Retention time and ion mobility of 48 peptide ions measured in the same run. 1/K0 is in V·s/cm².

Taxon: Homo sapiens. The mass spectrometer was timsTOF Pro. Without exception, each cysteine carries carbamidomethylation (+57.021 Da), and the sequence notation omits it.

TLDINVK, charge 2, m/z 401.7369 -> 1/K0 0.767, RT 36.2 min
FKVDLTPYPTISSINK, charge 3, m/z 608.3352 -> 1/K0 0.819, RT 68.6 min
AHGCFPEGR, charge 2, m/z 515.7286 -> 1/K0 0.829, RT 15.1 min
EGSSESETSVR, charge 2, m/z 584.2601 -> 1/K0 0.864, RT 11.1 min
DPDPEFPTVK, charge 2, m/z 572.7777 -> 1/K0 0.883, RT 47.4 min
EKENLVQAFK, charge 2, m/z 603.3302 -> 1/K0 0.945, RT 35.2 min
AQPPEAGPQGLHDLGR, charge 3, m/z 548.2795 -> 1/K0 0.834, RT 37.9 min
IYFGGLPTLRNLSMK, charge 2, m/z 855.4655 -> 1/K0 1.135, RT 105.9 min
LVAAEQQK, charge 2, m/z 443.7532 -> 1/K0 0.804, RT 10.5 min
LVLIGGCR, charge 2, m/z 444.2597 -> 1/K0 0.839, RT 43.1 min
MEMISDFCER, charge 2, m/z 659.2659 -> 1/K0 0.971, RT 53.4 min
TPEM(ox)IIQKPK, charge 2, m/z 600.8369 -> 1/K0 0.945, RT 25.4 min
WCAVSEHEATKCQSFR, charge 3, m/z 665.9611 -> 1/K0 0.903, RT 30.2 min
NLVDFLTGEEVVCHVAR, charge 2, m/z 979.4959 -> 1/K0 1.229, RT 82.3 min
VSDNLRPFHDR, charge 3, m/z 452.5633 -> 1/K0 0.765, RT 25.3 min
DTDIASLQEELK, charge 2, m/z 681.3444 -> 1/K0 0.987, RT 61.1 min
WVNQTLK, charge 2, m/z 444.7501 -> 1/K0 0.812, RT 29.1 min
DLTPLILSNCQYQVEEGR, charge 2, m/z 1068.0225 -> 1/K0 1.195, RT 75.3 min
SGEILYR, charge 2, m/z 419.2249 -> 1/K0 0.760, RT 28.8 min
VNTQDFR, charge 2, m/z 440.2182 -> 1/K0 0.795, RT 22.5 min
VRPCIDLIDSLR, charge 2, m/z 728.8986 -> 1/K0 1.045, RT 64.6 min
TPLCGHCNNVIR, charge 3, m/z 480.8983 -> 1/K0 0.819, RT 26.4 min
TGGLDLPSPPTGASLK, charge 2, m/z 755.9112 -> 1/K0 1.025, RT 62.2 min
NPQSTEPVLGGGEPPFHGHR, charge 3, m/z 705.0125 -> 1/K0 0.901, RT 37.8 min
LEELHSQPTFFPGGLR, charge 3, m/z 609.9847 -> 1/K0 0.872, RT 61.9 min
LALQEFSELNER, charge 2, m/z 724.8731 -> 1/K0 1.018, RT 63.5 min
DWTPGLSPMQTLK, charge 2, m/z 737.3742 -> 1/K0 1.017, RT 70.2 min
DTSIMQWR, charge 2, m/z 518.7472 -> 1/K0 0.839, RT 52.1 min
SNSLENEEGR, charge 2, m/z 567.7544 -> 1/K0 0.861, RT 16.3 min
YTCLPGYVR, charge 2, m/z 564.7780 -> 1/K0 0.896, RT 42.1 min
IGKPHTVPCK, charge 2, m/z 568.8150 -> 1/K0 0.897, RT 11.4 min
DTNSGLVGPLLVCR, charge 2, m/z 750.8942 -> 1/K0 1.008, RT 69.7 min
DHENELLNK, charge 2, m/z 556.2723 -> 1/K0 0.886, RT 21.8 min
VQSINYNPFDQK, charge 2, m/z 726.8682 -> 1/K0 1.008, RT 54.7 min
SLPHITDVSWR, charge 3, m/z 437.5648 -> 1/K0 0.780, RT 54.6 min
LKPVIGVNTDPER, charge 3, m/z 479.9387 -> 1/K0 0.776, RT 39.7 min
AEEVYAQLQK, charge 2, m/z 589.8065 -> 1/K0 0.918, RT 35.1 min
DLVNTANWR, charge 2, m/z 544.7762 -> 1/K0 0.854, RT 49.1 min
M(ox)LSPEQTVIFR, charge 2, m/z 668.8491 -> 1/K0 0.959, RT 56.1 min
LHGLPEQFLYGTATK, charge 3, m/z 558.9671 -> 1/K0 0.810, RT 59.6 min
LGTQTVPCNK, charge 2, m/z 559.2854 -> 1/K0 0.889, RT 23.0 min
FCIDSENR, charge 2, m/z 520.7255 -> 1/K0 0.862, RT 30.5 min
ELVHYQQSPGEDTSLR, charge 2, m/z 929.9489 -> 1/K0 1.112, RT 38.6 min
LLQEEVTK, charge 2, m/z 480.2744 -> 1/K0 0.836, RT 29.5 min
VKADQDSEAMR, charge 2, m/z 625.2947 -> 1/K0 0.927, RT 13.9 min
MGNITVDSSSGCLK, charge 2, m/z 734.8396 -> 1/K0 1.002, RT 41.1 min
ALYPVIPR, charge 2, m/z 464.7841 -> 1/K0 0.836, RT 52.2 min
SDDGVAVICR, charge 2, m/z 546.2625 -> 1/K0 0.881, RT 35.0 min